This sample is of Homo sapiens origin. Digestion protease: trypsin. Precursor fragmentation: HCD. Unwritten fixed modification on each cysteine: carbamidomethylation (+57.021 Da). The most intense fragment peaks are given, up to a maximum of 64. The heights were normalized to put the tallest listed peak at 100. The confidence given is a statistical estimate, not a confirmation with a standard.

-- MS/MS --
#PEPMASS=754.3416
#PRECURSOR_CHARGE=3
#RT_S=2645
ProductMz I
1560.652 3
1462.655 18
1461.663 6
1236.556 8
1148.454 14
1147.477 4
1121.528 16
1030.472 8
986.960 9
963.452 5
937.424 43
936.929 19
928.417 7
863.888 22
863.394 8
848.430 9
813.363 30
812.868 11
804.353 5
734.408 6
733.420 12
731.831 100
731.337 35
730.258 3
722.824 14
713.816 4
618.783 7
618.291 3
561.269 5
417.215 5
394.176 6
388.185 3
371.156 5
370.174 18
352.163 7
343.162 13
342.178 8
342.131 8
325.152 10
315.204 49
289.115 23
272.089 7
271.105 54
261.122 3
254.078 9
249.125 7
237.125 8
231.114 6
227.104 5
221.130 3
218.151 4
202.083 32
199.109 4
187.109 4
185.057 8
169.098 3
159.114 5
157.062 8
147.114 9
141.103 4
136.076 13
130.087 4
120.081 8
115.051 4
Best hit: SNSVFTYPEN(+0.98)GTDDFRDPAK
How sure: 0.99
PTMs: deamidation on N10 | Calculated monoisotopic mass: 2259.9920 Da | Error: +4.8 ppm | Protein match: SH3 and cysteine-rich domain-containing protein (STAC, Q99469) | Location: 253-272 | Residues the ladder does not order: S1-N2, P8-E9, G11-T12, D14-D17
Peak assignments: 120.081 is imm(F) | 130.087 is y1-NH3 | 136.076 is imm(Y) | 141.103 is PA-CO internal | 147.114 is y1 | 159.114 is SV-CO internal | 169.098 is PA internal | 185.057 is b2-NH3 | 187.109 is SV internal | 199.109 is PE-CO internal | 202.083 is b2 | 218.151 is y2 | 221.130 is FT-CO internal | 227.104 is PE internal | 231.114 is FT-H2O internal | 249.125 is FT internal | 261.122 is a3 | 271.105 is b3-H2O | 272.089 is b3-NH3 | 289.115 is b3 | 315.204 is y3 | 342.131 is PEN(+0.98) internal | 370.174 is b4-H2O | 371.156 is b4-NH3 | 388.185 is b4 | 561.269 is y10++ | 618.291 is b6-H2O | 618.783 is y11++ | 722.824 is y13-H2O++ | 731.831 is y13++ | 804.353 is y14-H2O++ | 813.363 is y14++ | 848.430 is y7 | 863.888 is y15++ | 928.417 is y16-H2O++ | 937.424 is y16++ | 963.452 is y8 | 986.960 is y17++ | 1030.472 is y18++ | 1121.528 is y10 | 1236.556 is y11 | 1462.655 is y13